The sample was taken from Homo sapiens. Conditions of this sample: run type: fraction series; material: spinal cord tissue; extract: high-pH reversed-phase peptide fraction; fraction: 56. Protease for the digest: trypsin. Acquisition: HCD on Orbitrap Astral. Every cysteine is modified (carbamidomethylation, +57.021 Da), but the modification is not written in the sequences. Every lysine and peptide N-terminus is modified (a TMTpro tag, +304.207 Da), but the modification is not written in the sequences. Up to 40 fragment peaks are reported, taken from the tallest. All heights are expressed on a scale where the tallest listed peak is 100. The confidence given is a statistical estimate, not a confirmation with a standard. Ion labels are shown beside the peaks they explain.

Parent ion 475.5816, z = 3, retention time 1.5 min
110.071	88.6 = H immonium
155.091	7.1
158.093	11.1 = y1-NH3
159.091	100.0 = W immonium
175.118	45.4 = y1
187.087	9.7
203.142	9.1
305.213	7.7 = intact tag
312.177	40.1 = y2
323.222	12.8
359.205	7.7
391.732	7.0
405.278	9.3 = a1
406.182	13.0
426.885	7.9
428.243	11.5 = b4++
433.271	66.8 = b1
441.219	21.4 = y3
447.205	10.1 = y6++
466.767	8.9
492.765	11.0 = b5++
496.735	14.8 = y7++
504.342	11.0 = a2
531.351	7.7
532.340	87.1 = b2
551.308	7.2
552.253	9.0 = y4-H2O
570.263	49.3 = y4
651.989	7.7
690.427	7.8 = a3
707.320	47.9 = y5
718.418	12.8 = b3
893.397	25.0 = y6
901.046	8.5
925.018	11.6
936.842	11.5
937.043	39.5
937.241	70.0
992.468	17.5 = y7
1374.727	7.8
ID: QVWHEEHR - 0.99
Calculated monoisotopic mass: 1423.7281 Da
Precursor mass error: -3.6 ppm
Share of listed intensity explained: 73%
Bonds covered: 7 of 7
Precursor neutral mass: 1423.723 Da
Cleavage: one end was not made by the enzyme